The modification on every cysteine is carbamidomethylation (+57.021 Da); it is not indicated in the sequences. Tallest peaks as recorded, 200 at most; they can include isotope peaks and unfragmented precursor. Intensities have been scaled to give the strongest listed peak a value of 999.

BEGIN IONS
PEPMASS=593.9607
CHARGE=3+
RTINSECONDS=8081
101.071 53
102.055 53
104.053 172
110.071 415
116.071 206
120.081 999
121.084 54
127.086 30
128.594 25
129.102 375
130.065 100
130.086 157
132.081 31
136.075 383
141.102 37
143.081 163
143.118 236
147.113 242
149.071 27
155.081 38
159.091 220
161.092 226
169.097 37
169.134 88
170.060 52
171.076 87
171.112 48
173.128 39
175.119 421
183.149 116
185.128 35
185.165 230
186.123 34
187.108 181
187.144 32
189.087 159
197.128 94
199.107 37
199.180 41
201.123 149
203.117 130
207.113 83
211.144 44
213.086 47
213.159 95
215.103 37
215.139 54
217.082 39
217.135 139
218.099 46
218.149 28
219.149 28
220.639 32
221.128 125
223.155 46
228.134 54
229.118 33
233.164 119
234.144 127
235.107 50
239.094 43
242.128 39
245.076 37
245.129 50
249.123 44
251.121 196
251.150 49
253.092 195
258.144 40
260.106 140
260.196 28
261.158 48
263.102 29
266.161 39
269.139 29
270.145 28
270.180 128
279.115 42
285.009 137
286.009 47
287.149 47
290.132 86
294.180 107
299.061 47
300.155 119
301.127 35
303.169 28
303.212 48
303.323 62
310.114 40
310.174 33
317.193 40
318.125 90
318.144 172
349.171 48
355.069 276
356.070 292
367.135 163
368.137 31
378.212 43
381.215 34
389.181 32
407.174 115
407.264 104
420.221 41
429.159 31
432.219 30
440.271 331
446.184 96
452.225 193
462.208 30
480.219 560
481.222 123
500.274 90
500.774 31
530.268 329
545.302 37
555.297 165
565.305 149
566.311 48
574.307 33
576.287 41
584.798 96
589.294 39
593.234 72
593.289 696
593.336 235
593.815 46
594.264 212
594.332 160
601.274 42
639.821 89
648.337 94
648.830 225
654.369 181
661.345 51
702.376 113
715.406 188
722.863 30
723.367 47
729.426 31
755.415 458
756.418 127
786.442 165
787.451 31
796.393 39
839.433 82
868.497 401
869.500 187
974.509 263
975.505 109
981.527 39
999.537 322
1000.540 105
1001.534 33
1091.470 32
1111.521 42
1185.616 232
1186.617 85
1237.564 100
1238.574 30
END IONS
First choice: STFMQWMLTVDHKR - 0.99
Modifications: none
Elemental formula: C79H122N22O21S2
Theoretical neutral mass: 1778.8596 Da
Precursor error: +0.4 ppm
Explained intensity: 35%
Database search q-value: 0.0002
Observed mass: 1778.860 Da
Order not shown by the fragments: S1-T2, M4-Q5
Interpreted peaks: y1 (175.12) | y2 (303.21) | y3 (440.27) | y3 2+ (220.64) | y4 (555.30) | y5 (654.37) | y6 (755.42) | y6 2+ (378.21) | y7 (868.50) | y8 (999.54) | y8 2+ (500.27) | y9 (1185.62) | y11 2+ (722.86) | y12 2+ (796.39) | b2 (189.09) | y8-H2O (981.53) | y9-NH3 2+ (584.80) | y10-H2O 2+ (648.34) | y10-NH3 2+ (648.83) | b2-H2O (171.08) | b3-H2O (318.14) | a2 (161.09) | internal FMQ (407.17) | internal MQW (446.18) | imm(Q) (101.07) | imm(M) (104.05) | imm(H) (110.07) | imm(F) (120.08) | imm(W) (159.09) | imm(F) iso1 (121.08) | y8 2+ iso1 (500.77) | y11 2+ iso1 (723.37) | y6 iso1 (756.42) | y7 iso1 (869.50) | y8 iso1 (1000.54) | y9 iso1 (1186.62)
Probably co-isolated: VLGMAGILDAAR (2+), giving b2 (213.16) | b3 (270.18) | y3 (317.19) | y4 (432.22) | y5 (545.30) | y7 (715.41) | y8 (786.44) | y10 (974.51)

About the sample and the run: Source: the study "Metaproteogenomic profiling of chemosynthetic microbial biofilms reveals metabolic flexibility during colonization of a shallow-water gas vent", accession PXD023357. Experimental condition: organism: microbial mat metagenome (Epsilon- and Gammaproteobacteria); material: filamentous microbial biofilm; setting: shallow-water marine gas vent, about 3 m depth; extract: total protein, Laemmli buffer and urea, in-gel trypsin digest; method: label-free nanoLC-MS/MS, C18, Q Exactive HF, data-dependent acquisition. Proteolysis: trypsin.